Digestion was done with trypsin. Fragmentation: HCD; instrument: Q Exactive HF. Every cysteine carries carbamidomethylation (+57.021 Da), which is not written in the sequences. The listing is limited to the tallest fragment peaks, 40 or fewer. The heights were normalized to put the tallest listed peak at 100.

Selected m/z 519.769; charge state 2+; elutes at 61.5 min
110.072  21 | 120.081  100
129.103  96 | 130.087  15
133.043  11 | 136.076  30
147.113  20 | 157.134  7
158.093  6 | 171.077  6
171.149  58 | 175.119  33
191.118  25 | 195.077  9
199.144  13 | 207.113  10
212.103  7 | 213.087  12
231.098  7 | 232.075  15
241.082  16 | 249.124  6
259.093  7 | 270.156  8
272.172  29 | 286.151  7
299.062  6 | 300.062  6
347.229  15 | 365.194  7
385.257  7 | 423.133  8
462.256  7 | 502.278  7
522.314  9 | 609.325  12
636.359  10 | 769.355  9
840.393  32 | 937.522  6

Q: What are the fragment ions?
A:
Imm-F: 120.08
y1-18: 129.10
y1-17: 130.09
Imm-C(cam): 133.04
y1: 147.11
a2: 171.15
b2: 199.14
y3: 347.23
int. CFD: 423.13
y4: 462.26
y5: 609.33
y6: 769.36
y7: 840.39

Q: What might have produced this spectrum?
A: VVACFDSLK (prob. 99%)

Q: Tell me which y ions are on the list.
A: y1, y3, y4, y5, y6 and y7.

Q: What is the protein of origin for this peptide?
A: Muscleblind-like protein 3 (Mbnl3, Q8R003), residues 51 to 59.

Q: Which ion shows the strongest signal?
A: What appears at m/z 120.081 is Imm-F, namely the immonium ion of phenylalanine.